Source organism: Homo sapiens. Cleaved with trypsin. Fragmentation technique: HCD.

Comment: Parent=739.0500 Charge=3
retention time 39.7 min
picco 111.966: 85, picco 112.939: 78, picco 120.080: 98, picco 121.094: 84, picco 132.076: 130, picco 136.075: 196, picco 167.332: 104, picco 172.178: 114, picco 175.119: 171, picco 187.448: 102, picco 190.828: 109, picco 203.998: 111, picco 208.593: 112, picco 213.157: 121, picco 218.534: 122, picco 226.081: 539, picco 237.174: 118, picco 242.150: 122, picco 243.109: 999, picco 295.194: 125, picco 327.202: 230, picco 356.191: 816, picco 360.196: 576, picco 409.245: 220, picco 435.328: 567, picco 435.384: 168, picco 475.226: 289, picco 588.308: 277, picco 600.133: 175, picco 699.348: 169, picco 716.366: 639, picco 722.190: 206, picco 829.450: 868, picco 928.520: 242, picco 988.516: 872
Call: NQIIASTTSNANAVLQIDNAR isolated at M+1 (confidence 0.85)
Molecular formula: C91H156N30O34; Matched intensity: 59%; Organism: Homo sapiens; Observed mass: 2214.128 Da (M+1 peak); Order not fixed by the main ion series: N1-Q2, I4-T8, S9-A13, V14-L15, N19-A20
Fragment assignments: 175.119 (y1), 213.157 (int VL), 226.081 (b2-NH3), 242.150 (int QI), 243.109 (b2), 356.191 (b3), 360.196 (y3), 475.226 (y4), 588.308 (y5), 699.348 (y6-NH3), 716.366 (y6), 829.450 (b8), 928.520 (y8)